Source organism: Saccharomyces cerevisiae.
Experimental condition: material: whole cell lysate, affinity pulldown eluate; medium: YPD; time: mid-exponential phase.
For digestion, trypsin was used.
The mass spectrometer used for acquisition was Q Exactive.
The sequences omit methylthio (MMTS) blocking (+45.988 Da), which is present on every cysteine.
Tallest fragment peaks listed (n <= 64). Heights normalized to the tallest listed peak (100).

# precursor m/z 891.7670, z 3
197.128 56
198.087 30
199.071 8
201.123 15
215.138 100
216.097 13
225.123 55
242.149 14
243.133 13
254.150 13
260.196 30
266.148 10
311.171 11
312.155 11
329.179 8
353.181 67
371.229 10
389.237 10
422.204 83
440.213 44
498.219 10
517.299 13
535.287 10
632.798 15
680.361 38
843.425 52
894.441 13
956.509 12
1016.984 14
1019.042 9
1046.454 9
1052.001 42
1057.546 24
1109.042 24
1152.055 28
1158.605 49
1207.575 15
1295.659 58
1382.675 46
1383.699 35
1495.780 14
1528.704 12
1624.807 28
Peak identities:
m/z 260.20: y2
m/z 389.24: y3
m/z 517.30: y4
m/z 680.36: y5
m/z 843.43: y6
m/z 956.51: y7
m/z 1057.55: y8
m/z 1158.61: y9
m/z 1295.66: y10
m/z 1382.68: y11
m/z 1495.78: y12
m/z 1624.81: y13
m/z 894.44: y14++
m/z 1052.00: y17++
m/z 1152.06: y19++
m/z 243.13: b2
m/z 1207.58: b20++
m/z 371.23: y3-H2O
m/z 225.12: b2-H2O
m/z 353.18: b3-H2O
m/z 440.21: b4-H2O
m/z 215.14: a2
m/z 198.09: int(QS-H2O)
m/z 201.12: int(SL)
m/z 216.10: int(QS)
m/z 242.15: int(LQ)
m/z 311.17: int(LQS-H2O)
m/z 329.18: int(LQS)
Sequence: ELQSLADEYELSHTTIYYQEIK (near certain, 99%)
Mods: none; Explained intensity: 73%; Taxon: Saccharomyces cerevisiae; Neutral mass: 2672.279 Da